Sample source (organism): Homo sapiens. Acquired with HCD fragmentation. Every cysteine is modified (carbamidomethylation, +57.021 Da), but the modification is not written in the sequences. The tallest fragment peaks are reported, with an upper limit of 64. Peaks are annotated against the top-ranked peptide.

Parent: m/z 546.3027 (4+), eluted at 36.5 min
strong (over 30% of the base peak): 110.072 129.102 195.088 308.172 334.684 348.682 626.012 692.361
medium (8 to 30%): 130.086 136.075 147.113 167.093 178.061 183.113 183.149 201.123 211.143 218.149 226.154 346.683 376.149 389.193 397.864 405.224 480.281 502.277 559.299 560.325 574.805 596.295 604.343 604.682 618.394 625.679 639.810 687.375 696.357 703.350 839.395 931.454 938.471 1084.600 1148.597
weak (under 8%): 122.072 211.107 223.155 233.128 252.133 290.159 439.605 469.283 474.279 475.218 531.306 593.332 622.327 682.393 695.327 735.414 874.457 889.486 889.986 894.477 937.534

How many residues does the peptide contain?
It contains 20 residues.

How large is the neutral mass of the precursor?
Mass (neutral) 2181.182 Da, computed as (m/z − 1.00728) × 4.

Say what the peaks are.
110.07 immonium H
129.10 y1-H2O
130.09 y1-NH3
136.08 immonium Y
147.11 y1
167.09 a2
183.15 int. IP-CO
195.09 b2
201.12 y2-NH3
211.14 int. IP
218.15 y2
226.15 int. PK
252.13 int. PPG
290.16 b3-H2O
308.17 b3
346.68 y6++
348.68 b7++
376.15 int. PDY
389.19 int. PPGH
405.22 b4
474.28 a5
475.22 int. PDYV
480.28 y4
502.28 b5
531.31 a6
559.30 b6
574.81 y10++
593.33 y16+++
625.68 y17+++
626.01 y17+++ M+1
682.39 int. PKPIVM(ox)
687.38 y12++
692.36 y6
696.36 b7
839.40 y7
889.49 y16++
889.99 y16++ M+1
938.47 y8
1084.60 y10-CH4SO
1148.60 y10

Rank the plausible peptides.
GHIPPGHIPKPIVM(ox)PDYVAK
Estimated confidence: 99%

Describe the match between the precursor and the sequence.
The error is +2.2 ppm, given a calculated m/z of 546.3015.